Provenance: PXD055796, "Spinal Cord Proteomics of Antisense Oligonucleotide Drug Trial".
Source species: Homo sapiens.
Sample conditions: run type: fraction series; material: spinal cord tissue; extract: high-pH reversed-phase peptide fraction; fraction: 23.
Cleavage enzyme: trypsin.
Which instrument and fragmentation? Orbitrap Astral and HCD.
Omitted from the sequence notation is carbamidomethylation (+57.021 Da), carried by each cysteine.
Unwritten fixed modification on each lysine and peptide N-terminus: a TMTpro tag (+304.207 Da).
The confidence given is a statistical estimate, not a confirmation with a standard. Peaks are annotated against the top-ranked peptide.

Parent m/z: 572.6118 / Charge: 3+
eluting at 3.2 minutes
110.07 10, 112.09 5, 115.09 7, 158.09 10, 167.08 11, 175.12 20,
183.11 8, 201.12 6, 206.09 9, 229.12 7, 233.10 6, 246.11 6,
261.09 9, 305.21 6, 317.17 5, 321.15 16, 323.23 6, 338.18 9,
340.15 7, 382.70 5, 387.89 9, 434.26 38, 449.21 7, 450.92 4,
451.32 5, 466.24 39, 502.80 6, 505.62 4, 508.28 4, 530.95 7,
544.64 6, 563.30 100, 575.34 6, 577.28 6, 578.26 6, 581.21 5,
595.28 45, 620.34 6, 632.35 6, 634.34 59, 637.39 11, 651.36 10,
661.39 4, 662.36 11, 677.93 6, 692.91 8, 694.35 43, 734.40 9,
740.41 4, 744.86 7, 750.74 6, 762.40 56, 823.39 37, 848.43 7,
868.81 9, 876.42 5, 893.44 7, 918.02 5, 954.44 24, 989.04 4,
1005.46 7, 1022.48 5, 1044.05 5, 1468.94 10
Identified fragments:
y1+	175.12
y2+	338.18
y3+	466.24
y4+	595.28
y5+	694.35
y6+	823.39
y7+	954.44
y9++	577.28
b1+	434.26
b2+	563.30
b3+	634.34
b4+	762.40
b5+	893.44
b6+	1022.48
y1-NH3+	158.09
y2-NH3+	321.15
y3-NH3+	449.21
y4-NH3+	578.26
b5-NH3+	876.42
b6-NH3+	1005.46
a4+	734.40
internal EV-CO	201.12
internal EV	229.12
internal ME-CO	233.10
internal ME	261.09
imm. R-NH3	112.09
intact tag	305.21
Candidates, best first:
* EEAQMEVEQYR - 0.99
Calculated monoisotopic mass: 1714.8157 Da | Error: -1.2 ppm | Backbone bonds with an ion: 10 of 10 | Taxon: Homo sapiens | Measured neutral mass: 1714.814 Da